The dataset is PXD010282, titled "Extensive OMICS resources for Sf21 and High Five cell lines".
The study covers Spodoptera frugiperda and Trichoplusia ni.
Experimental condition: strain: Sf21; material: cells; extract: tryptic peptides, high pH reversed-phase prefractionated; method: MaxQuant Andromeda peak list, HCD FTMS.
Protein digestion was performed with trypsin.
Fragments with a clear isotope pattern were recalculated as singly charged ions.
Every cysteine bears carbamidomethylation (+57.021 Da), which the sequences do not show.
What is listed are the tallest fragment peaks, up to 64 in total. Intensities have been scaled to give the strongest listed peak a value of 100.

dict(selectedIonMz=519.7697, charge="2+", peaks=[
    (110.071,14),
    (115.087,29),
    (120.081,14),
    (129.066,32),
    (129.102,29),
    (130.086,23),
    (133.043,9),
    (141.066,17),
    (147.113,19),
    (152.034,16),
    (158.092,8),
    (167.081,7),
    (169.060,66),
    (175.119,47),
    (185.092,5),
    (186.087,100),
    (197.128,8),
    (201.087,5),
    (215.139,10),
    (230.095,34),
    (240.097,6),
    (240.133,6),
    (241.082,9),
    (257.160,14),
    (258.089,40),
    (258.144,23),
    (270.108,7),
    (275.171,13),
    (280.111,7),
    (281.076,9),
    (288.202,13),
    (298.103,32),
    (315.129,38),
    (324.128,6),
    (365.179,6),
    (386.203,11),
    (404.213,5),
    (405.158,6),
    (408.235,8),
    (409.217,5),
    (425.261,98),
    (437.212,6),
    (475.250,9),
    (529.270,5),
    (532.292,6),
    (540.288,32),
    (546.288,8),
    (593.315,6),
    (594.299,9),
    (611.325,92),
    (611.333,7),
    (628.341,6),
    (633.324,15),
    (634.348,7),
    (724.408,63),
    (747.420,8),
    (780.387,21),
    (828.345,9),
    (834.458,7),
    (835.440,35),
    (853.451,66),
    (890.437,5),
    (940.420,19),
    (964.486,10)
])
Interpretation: GQEIADHLR (prob. 0.99)
Modifications: none
Molecular formula: C43H71N15O15
Calculated monoisotopic mass: 1037.5254 Da
Matched intensity: 57%
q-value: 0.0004
Neutral mass: 1037.525 Da
Peak annotations: 186.09 (b2), 425.26 (y3), 611.33 (y5), 853.45 (y7), 169.06 (b2-NH3), 724.41 (y6), 175.12 (y1), 315.13 (b3), 835.44 (y7-H2O), 540.29 (y4), 298.10 (b3-NH3), 110.07 (imm(H)), 288.20 (y2), 964.49 (y8-NH3), 594.30 (y5-NH3), 158.09 (a2), 408.24 (y3-NH3), 437.21 (int(IADH)), 324.13 (int(ADH)), 593.32 (y5-H2O)